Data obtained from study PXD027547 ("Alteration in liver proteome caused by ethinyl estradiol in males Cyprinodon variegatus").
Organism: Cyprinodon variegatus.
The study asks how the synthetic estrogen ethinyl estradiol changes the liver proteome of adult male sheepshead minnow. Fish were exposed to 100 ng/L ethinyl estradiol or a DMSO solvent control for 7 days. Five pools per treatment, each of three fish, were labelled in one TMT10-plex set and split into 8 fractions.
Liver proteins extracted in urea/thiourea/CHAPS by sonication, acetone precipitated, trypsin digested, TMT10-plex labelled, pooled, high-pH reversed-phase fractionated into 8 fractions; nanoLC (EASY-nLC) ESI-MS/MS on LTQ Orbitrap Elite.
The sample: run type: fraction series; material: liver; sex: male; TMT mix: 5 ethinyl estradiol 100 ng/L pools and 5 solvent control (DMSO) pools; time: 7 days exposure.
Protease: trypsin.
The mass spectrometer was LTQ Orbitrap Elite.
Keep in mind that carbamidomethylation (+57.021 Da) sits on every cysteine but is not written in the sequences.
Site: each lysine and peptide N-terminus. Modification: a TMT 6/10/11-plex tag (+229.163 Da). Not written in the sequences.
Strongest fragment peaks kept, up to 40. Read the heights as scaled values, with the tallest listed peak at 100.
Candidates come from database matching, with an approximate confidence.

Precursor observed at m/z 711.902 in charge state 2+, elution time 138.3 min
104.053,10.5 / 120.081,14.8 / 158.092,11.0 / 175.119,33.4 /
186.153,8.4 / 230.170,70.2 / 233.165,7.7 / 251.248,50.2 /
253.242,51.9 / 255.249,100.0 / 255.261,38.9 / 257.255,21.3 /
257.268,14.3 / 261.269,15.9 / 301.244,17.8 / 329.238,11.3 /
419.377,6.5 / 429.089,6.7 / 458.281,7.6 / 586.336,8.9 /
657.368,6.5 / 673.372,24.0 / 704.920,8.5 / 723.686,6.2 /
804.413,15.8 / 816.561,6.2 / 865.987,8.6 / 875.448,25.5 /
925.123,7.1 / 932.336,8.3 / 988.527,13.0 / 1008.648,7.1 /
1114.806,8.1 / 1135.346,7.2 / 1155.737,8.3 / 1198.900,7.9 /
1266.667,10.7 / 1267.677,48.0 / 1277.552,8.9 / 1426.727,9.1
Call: VEQSMALFIR (near certain)
Elemental formula: C61[13C]4H108N15[15N]O17S
Share of listed intensity explained: 35%
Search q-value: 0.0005
Protein match: Protein Z-dependent protease inhibitor-like (A0A3Q2FJJ5)
Taxon: Cyprinodon variegatus
Fragment assignments: 175.119 -> y1 | 329.238 -> b1 | 458.281 -> b2 | 586.336 -> b3 | 673.372 -> b4 | 804.413 -> b5 | 875.448 -> b6 | 988.527 -> b7 | 158.092 -> y1-NH3 | 301.244 -> a1 | 104.053 -> imm M | 120.081 -> imm F | 230.170 -> intact tag